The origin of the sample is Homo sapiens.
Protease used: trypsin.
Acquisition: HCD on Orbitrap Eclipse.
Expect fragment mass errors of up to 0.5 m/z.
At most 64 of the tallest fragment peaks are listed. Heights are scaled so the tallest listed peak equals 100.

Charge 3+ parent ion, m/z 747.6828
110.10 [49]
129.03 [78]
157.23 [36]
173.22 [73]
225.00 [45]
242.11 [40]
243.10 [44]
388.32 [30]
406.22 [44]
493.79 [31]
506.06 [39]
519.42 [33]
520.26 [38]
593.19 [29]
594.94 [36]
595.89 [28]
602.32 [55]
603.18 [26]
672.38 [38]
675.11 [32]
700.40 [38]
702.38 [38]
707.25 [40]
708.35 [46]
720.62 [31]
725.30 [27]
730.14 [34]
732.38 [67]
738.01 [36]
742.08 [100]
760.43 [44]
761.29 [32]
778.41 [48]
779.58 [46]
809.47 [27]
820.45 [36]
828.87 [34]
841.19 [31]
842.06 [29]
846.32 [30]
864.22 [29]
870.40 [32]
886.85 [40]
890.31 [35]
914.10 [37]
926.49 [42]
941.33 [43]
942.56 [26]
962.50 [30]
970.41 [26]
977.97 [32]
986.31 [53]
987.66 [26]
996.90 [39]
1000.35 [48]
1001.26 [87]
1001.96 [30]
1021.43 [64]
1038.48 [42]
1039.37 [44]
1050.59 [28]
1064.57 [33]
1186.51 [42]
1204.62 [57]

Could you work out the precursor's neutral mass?
Evaluating 3 × (m/z − 1.00728) gives 2240.027 Da.

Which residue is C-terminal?
Serine, S.

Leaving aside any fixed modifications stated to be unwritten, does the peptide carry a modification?
Negative.

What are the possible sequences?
{"LKEESRDEESPYATSLYHS": "confident"}

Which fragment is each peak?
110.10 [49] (imm(H))
129.03 [78] (none)
157.23 [36] (none)
173.22 [73] (none)
225.00 [45] (none)
242.11 [40] (b2)
243.10 [44] (y2)
388.32 [30] (y3-H2O)
406.22 [44] (y3)
493.79 [31] (none)
506.06 [39] (none)
519.42 [33] (y4)
520.26 [38] (none)
593.19 [29] (b10-H2O++)
594.94 [36] (none)
595.89 [28] (none)
602.32 [55] (b10++)
603.18 [26] (none)
672.38 [38] (none)
675.11 [32] (none)
700.40 [38] (none)
702.38 [38] (none)
707.25 [40] (y6)
708.35 [46] (none)
720.62 [31] (none)
725.30 [27] (b6-H2O)
730.14 [34] (none)
732.38 [67] (b12++)
738.01 [36] (none)
742.08 [100] (none)
760.43 [44] (none)
761.29 [32] (none)
778.41 [48] (y7)
779.58 [46] (none)
809.47 [27] (b14-H2O++)
820.45 [36] (none)
828.87 [34] (none)
841.19 [31] (none)
842.06 [29] (none)
846.32 [30] (none)
864.22 [29] (none)
870.40 [32] (none)
886.85 [40] (none)
890.31 [35] (none)
914.10 [37] (none)
926.49 [42] (none)
941.33 [43] (y8)
942.56 [26] (none)
962.50 [30] (none)
970.41 [26] (b8-NH3)
977.97 [32] (none)
986.31 [53] (none)
987.66 [26] (b8)
996.90 [39] (none)
1000.35 [48] (y17++ or b17++)
1001.26 [87] (none)
1001.96 [30] (none)
1021.43 [64] (none)
1038.48 [42] (y9)
1039.37 [44] (none)
1050.59 [28] (none)
1064.57 [33] (y18++)
1186.51 [42] (none)
1204.62 [57] (none)

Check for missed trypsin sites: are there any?
After K2 and R6; 2 in total.

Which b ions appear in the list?
b2, b8, b10 and b12.

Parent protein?
LysM and putative peptidoglycan-binding domain-containing protein 2 (LYSMD2, Q8IV50), residues 197 to 215.

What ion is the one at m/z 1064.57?
m/z 1064.57 corresponds to y18++, i.e. the last 18 residues (KEESRDEESPYATSLYHS), charge 2+.